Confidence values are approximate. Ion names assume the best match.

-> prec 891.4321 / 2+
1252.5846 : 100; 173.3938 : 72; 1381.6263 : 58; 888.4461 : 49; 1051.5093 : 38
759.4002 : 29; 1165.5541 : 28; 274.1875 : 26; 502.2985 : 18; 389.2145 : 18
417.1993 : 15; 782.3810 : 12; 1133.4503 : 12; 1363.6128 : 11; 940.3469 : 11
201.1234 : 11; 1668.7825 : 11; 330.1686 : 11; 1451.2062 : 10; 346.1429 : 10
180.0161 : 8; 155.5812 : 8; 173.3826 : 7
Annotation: 274.1875 y2, 389.2145 y3, 502.2985 y4, 759.4002 y6, 888.4461 y7, 1051.5093 y8, 1165.5541 y9, 1252.5846 y10, 1381.6263 y11, 1668.7825 y14, 201.1234 b2, 1363.6128 y11-H2O, 330.1686 internal SLE, 417.1993 internal SSLE
ID: ISSLESNYEQELDVR
P(correct): 0.99
Precursor mass error: +1.0 ppm | Share of listed intensity explained: 74% | Bonds covered: 11 of 14 | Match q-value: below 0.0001 | Protein match: PAC2 family protein (FEAC_07250, A0A0D8FWE7) | Protein positions: 250-264 | Organism: Ferrimicrobium acidiphilum | Specificity: one end was not made by the enzyme | Order not shown by the fragments: S3-L4, Q10-E11, V14-R15

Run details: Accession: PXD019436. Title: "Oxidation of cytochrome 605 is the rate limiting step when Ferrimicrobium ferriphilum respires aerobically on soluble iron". The sample derives from Ferrimicrobium acidiphilum DSM 19497. The sample: run type: fraction series; strain: DSM 19497; material: cells; fraction: basic reverse phase fraction 05. Proteins were digested with trypsin. Spectra were recorded on Orbitrap Fusion using HCD fragmentation.